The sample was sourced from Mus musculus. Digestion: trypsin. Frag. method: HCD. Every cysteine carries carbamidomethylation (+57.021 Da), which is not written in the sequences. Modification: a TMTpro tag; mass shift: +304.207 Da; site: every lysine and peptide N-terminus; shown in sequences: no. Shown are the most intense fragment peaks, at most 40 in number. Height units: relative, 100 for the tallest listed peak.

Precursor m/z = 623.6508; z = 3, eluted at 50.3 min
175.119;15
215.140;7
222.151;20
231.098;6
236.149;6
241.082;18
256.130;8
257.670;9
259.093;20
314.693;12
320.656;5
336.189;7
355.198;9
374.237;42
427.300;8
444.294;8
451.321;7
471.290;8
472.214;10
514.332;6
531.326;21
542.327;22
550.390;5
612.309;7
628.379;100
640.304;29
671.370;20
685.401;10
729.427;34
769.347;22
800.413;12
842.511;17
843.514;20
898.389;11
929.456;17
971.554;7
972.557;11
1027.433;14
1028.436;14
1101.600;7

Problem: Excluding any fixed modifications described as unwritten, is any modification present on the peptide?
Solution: Yes, it bears phosphorylation on S1.

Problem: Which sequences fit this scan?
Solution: S(ph)PAEEELTPSAVVR (99%)

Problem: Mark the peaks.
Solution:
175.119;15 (y1)
215.140;7 (internal-LT)
222.151;20 (n/a)
231.098;6 (internal-EE-CO)
236.149;6 (n/a)
241.082;18 (internal-EE-H2O)
256.130;8 (internal-PSA)
257.670;9 (n/a)
259.093;20 (internal-EE)
314.693;12 (y6++)
320.656;5 (n/a)
336.189;7 (n/a)
355.198;9 (internal-PSAV)
374.237;42 (n/a)
427.300;8 (n/a)
444.294;8 (y4)
451.321;7 (n/a)
471.290;8 (b2-H3PO4)
472.214;10 (b1)
514.332;6 (n/a)
531.326;21 (y5)
542.327;22 (b3-H3PO4)
550.390;5 (n/a)
612.309;7 (a3)
628.379;100 (y6)
640.304;29 (b3)
671.370;20 (b4-H3PO4)
685.401;10 (n/a)
729.427;34 (y7)
769.347;22 (b4)
800.413;12 (b5-H3PO4)
842.511;17 (y8)
843.514;20 (n/a)
898.389;11 (b5)
929.456;17 (b6-H3PO4)
971.554;7 (y9)
972.557;11 (n/a)
1027.433;14 (b6)
1028.436;14 (b6 13C)
1101.600;7 (n/a)

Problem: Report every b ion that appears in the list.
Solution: b1, b3, b4, b5 and b6.

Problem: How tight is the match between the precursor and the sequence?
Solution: Since the calculated m/z is 623.6490, the error works out to +2.8 ppm.

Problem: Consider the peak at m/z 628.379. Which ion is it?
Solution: That peak, m/z 628.379, is y6: the last 6 residues (PSAVVR), charge 1+.

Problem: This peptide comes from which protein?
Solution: Pleckstrin homology domain-containing family A member 6 (Plekha6, Q7TQG1), residues 901 to 914.